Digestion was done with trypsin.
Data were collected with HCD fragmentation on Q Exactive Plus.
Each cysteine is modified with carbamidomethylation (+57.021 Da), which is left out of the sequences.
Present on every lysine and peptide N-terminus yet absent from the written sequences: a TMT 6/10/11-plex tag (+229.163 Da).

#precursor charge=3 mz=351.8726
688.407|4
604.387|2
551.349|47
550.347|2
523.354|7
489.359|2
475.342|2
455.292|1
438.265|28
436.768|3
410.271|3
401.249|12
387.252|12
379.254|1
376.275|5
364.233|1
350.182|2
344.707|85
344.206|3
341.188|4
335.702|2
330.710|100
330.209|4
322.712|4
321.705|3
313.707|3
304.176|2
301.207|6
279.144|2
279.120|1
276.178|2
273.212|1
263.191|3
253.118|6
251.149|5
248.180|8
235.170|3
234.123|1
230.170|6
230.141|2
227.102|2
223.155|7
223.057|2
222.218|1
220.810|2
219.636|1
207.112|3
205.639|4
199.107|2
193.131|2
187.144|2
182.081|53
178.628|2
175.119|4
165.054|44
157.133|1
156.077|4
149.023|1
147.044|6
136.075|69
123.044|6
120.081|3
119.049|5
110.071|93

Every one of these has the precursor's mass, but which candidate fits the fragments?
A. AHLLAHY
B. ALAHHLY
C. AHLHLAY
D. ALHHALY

Answer: C

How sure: fairly confident, 95%
Ion assignments: 110.071 imm(H), 136.075 imm(Y), 182.081 y1+, 219.636 b2++, 223.155 HL-CO internal, 230.170 tag ion, 251.149 HL internal, 253.118 y2+, 273.212 a1+, 276.178 b3++, 301.207 b1+, 335.702 b4-H2O++, 344.707 b4++, 364.233 LHL internal, 401.249 b5++, 410.271 a2+, 436.768 b6++, 438.265 b2+, 523.354 a3+, 551.349 b3+, 688.407 b4+